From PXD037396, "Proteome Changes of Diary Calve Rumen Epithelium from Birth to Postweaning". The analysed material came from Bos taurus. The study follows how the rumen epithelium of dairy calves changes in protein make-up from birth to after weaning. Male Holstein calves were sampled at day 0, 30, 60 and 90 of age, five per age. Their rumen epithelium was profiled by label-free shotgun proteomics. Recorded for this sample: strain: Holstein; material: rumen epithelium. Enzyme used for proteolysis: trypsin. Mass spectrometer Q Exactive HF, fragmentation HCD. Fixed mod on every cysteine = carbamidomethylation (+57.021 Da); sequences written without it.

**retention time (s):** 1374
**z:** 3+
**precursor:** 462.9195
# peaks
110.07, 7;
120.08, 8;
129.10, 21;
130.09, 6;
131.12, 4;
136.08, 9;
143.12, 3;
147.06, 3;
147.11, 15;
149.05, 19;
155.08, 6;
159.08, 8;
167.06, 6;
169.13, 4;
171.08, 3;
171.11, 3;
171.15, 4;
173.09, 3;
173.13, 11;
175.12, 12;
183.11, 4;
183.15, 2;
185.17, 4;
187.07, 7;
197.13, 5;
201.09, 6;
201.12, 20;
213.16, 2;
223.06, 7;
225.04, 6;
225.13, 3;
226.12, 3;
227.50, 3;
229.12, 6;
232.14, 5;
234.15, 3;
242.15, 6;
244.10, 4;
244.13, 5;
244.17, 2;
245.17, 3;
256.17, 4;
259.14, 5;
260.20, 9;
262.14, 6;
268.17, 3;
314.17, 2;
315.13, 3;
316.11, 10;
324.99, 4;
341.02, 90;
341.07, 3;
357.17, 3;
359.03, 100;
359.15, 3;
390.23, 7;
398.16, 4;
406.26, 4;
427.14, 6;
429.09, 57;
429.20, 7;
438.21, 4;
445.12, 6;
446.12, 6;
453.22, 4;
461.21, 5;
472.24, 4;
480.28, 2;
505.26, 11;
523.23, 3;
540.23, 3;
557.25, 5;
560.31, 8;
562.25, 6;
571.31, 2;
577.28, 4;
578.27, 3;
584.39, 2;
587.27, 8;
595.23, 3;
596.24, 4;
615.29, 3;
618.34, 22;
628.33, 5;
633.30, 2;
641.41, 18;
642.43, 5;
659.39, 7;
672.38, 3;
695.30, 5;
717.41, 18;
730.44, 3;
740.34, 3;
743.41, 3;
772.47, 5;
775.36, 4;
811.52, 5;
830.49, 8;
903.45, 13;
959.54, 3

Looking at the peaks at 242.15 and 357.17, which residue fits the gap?
Peak-to-peak difference 115.02; matches aspartate (D), residue mass 115.03.

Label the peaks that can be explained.
  147.11 y1 +K
  262.14 y2 +D
  390.23 y3 +K
  505.26 y4 +D
  618.34 y5 +L
  717.41 y6 +V
  830.49 y7 +I
  959.54 y8 +E
  242.15 b2 +IQ
  357.17 b3 +D
  557.25 b5 +AE
  129.10 y1-H2O
  130.09 y1-NH3
  244.13 y2-H2O
  628.33 y11-H2O++
  225.13 b2-NH3
  540.23 b5-NH3

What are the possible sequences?
IQDAEIVLDKDK (firm)

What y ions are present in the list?
y1, y2, y3, y4, y5, y6, y7 and y8.

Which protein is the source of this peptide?
BPI fold containing family A, member 2C (BSP30C, Q0PH99), residues 78 to 89.

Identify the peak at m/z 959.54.
The peak at m/z 959.54 is y8: the last 8 residues (EIVLDKDK), charge 1+.

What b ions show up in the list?
b2, b3 and b5.